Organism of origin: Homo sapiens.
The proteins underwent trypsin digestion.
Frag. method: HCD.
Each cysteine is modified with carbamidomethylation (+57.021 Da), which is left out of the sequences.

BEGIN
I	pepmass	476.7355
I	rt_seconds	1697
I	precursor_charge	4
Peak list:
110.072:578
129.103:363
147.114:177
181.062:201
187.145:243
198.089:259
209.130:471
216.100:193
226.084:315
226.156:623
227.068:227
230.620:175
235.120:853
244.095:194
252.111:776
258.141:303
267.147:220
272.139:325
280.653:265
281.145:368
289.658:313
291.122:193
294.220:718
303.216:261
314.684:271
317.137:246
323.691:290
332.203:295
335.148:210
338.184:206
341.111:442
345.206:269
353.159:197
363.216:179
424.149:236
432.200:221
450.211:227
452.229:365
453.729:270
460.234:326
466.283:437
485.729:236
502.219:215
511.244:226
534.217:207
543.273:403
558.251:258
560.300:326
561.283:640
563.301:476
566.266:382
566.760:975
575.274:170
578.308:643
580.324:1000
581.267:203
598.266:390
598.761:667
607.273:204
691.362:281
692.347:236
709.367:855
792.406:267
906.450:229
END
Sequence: KPHNTIQDNM(ox)ENYRK, probability 99%
PTMs: oxidation on M10; Elemental formula: C79H126N26O27S; Monoisotopic mass: 1902.9006 Da; Mass error: +6.4 ppm; Bond coverage: 10 of 14
Peak assignments:
ion	m/z
H immonium	110.072
y1-H2O+	129.103
y1+	147.114
internal NT-H2O	198.089
b2-NH3+	209.130
internal NT	216.100
b2+	226.156
b4-NH3++	230.620
internal PH	235.120
internal QD	244.095
internal HN	252.111
b5-H2O++	280.653
b5-NH3++	281.145
b5++	289.658
y2+	303.216
internal HNT-H2O	335.148
b3-H2O+	345.206
internal HNT	353.159
b3+	363.216
internal PHNT	450.211
y7-CH4SO++	453.729
b4-NH3+	460.234
y3+	466.283
y7++	485.729
b5-H2O+	560.300
b5-NH3+	561.283
y4-NH3+	563.301
y9-CH4SO++	575.274
b5+	578.308
y4+	580.324
y9-H2O++	598.266
y9-NH3++	598.761
y9++	607.273
y5-H2O+	691.362
y5-NH3+	692.347
y5+	709.367
y6-CH4SO+	792.406
y7-CH4SO+	906.450